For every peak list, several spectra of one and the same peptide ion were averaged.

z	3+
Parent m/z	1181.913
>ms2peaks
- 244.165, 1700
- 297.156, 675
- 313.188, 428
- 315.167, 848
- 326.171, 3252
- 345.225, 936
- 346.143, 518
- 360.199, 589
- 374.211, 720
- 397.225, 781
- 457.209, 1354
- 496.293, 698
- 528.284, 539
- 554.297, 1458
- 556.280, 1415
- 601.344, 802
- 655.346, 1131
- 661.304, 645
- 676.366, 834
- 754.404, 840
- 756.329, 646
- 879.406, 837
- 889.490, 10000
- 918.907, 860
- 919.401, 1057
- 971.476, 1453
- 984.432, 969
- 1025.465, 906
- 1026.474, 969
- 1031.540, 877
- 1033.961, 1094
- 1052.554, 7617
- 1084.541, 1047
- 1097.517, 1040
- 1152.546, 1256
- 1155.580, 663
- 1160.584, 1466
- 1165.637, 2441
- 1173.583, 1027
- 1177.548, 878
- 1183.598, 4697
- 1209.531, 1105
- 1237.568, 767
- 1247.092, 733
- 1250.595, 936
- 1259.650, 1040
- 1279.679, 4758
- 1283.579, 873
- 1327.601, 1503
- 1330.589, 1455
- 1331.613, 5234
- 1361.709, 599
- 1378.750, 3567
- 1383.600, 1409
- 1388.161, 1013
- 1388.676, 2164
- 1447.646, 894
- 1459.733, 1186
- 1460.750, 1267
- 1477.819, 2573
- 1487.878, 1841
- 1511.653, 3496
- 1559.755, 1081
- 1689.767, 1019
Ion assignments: 345.225 y3 +VAR; 889.490 y8; 1052.554 y9 +Y; 1165.637 y10 +L; 1279.679 y11 +N; 1378.750 y12 +V; 1477.819 y13 +V; 1383.600 b12; 1511.653 b13 +Q; 756.329 b13++; 918.907 b16++ +PID; 984.432 b17++ +M; 1033.961 b18++ +V; 1447.646 b13-CH4SO; 1160.584 prec-CH4SO+++; 313.188 internal-VVN; 326.171 internal-PID; 346.143 internal-DMV; 374.211 internal-LYP; 457.209 internal-PIDM; 556.280 internal-PIDMV; 655.346 internal-PIDMVV; 919.401 b16++ 13C
Interpretation: GQDDAIM[+15.9949]EEHQIQPIDMVVVNLYPFAQTVAR - 0.90
Modified residues: oxidation on M7 | Elemental formula: C155H243N41O50S2 | Explained intensity: 51% | Bonds covered: 11 of 30 | Organism: Escherichia coli | Stretches of unproven order: G1-I12, P14-D16, P24-T28, V29-R31

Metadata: Taxonomy: Escherichia coli. The fragmentation method was HCD.